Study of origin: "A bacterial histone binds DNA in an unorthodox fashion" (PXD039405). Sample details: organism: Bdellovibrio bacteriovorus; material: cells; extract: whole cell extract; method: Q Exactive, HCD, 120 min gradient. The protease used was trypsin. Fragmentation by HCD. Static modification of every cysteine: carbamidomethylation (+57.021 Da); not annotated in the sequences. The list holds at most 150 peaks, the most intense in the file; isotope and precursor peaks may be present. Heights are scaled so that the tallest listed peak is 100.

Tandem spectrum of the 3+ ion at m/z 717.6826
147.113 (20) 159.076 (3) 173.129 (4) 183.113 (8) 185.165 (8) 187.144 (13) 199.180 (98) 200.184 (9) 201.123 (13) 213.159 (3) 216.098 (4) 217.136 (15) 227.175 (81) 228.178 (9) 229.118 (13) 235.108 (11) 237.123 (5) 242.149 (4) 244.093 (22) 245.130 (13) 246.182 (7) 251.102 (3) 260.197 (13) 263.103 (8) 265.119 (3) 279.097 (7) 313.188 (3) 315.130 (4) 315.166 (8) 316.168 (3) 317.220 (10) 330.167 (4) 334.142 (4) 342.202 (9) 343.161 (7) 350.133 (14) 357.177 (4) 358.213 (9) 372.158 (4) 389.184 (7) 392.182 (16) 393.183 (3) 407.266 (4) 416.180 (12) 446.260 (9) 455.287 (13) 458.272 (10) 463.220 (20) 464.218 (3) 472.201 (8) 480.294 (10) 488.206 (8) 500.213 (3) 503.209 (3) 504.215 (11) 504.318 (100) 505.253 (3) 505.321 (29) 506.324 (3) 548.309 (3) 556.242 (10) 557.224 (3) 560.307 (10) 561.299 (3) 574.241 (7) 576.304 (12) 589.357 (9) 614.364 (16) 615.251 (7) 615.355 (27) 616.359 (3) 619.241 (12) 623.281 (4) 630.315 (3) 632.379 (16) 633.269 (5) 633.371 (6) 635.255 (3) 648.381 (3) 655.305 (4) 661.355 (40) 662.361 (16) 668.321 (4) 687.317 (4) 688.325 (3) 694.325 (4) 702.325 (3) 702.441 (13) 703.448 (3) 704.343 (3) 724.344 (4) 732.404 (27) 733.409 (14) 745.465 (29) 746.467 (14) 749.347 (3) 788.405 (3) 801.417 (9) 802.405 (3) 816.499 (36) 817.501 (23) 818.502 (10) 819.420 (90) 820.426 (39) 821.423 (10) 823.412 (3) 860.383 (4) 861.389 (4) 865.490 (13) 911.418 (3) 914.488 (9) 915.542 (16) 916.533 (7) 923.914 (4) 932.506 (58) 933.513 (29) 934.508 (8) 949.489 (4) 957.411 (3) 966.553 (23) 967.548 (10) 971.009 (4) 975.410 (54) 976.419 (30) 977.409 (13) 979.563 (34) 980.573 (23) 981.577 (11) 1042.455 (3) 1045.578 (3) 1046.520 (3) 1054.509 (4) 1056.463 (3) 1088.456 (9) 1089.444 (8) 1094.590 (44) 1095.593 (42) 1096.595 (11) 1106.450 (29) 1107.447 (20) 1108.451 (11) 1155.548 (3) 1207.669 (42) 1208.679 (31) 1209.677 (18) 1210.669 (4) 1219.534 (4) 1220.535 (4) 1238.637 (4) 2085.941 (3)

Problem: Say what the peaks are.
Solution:
147.11 y1+ +K
246.18 y2+ +V
317.22 y3+ +A
446.26 y4+ +E
560.31 y5+ +N
661.36 y6+ +T
819.42 y8+ +SA
932.51 y9+ +L
244.09 b3+ +AGD
343.16 b4+ +V
472.20 b5+ +E
619.24 b6+ +M(+15.99)
860.38 b8+ +LQ
975.41 b9+ +D
1106.45 b10+ +M
1219.53 b11+ +I
801.42 y8-H2O+
914.49 y9-H2O+
668.32 b7-CH4SO+
911.42 b9-CH4SO+
1042.46 b10-CH4SO+
216.10 a3+
315.17 a4+
315.13 int NEA
357.18 int LQD
389.18 int M(+15.99)LQ
416.18 int ATNE
504.22 int M(+15.99)LQD
316.17 a4+ 13C
662.36 y6+ 13C
820.43 y8+ 13C
821.42 y8+ 13C2
861.39 b8+ 13C
933.51 y9+ 13C
934.51 y9+ 13C2
976.42 b9+ 13C
1107.45 b10+ 13C
1108.45 b10+ 13C2
1220.54 b11+ 13C

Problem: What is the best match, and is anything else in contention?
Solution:
#1 AGDVEM(+15.99)LQDMILSATNEAVK - 99%
Probably mixed in: LLLDYAIQPFLK, charge 2, m/z 717.42; its peaks: b2+ 227.18, y2+ 260.20, y3+ 407.27, b4+ 455.29, y4+ 504.32, y5+ 632.38, y6+ 745.47, y7+ 816.50, y8+ 979.56, y9+ 1094.59, y10+ 1207.67